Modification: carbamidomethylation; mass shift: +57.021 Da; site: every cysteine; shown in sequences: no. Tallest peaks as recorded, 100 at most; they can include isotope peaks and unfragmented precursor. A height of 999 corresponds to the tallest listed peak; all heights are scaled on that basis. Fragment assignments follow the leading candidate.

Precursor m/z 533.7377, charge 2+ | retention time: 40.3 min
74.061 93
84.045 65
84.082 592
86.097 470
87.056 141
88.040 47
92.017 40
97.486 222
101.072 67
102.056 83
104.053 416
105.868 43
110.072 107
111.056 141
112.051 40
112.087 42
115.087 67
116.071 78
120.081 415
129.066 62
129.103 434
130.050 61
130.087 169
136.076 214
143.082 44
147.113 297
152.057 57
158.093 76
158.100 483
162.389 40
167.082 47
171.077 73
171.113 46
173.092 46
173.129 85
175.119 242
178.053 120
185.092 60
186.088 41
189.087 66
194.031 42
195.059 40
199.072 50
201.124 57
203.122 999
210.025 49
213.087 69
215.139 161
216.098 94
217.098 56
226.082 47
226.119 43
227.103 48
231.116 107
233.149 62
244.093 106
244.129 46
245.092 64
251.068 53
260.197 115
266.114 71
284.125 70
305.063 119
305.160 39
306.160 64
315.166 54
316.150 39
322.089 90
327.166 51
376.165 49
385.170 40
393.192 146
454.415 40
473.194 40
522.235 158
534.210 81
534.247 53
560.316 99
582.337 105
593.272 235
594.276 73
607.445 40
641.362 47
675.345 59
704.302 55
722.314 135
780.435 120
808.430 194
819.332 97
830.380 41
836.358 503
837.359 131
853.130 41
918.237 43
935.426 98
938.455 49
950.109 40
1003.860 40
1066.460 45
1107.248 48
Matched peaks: 175.119 (y1 +R), 306.160 (y2 +M), 393.192 (y3 +S), 522.235 (y4 +E), 593.272 (y5 +A), 722.314 (y6 +E), 836.358 (y7 +N), 935.426 (y8 +V), 231.116 (b2 +MV), 158.093 (y1-NH3), 376.165 (y3-NH3), 704.302 (y6-H2O), 819.332 (y7-NH3), 203.122 (a2), 1066.460 (prec), 84.045 (E-H2O immonium), 87.056 (N immonium), 102.056 (E immonium), 104.053 (M immonium), 112.087 (R-NH3 immonium), 594.276 (y5 iso1), 837.359 (y7 iso1)
Candidate: MVNEAESMR
Confidence in the match: 99%
Calculated mass: 1065.4583 Da
Intensity explained: 34%
Bond coverage: 8 of 8
Measured neutral mass: 1065.461 Da

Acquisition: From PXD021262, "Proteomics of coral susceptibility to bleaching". Experimental condition: organism: Montipora capitata; material: coral tissue and skeletal matrix. Digestion was done with trypsin. Instrument: Q Exactive, HCD.